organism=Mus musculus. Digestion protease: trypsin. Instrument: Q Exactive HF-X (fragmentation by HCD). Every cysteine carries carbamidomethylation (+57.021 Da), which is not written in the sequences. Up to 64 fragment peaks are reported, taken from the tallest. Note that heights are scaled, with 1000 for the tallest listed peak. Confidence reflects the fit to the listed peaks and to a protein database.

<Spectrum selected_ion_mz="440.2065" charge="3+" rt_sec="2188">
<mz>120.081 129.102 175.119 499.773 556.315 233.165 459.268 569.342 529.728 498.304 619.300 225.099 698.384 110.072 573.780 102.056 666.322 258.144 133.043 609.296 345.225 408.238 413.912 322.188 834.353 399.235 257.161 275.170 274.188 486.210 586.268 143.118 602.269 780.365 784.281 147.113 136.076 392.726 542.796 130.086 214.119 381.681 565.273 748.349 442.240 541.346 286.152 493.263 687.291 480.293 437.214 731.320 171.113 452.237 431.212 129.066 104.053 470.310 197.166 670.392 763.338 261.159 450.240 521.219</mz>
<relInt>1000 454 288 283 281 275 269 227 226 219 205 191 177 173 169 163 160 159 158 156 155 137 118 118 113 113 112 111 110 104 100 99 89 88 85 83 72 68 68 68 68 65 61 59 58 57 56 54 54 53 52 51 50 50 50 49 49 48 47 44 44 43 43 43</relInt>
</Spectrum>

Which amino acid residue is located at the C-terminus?
Lysine (K)

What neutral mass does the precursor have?
1317.598 Da. Working: subtract the proton mass 1.00728 from the m/z, then multiply by 3.

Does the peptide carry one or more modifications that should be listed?
No modification to report.

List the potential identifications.
FLSHFCHDQK, 99%

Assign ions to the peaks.
y1 147.113
y2 275.170
y5 687.291
y6 834.353
y7^2+ 486.210
y8^2+ 529.728
y9^2+ 586.268
b2 261.159
y1-H2O 129.102
y1-NH3 130.086
y2-H2O 257.161
y2-NH3 258.144
y8-NH3^2+ 521.219
a2 233.165
imm(H) 110.072
imm(F) 120.081
imm(C(cam)) 133.043
Likely also present: ERIVAECNAVR (3+), giving y1 175.119, y2 274.188, b2 286.152, y3 345.225, b3 399.235, y4 459.268, b4 498.304, b5 569.342, y5 619.300, b6 698.384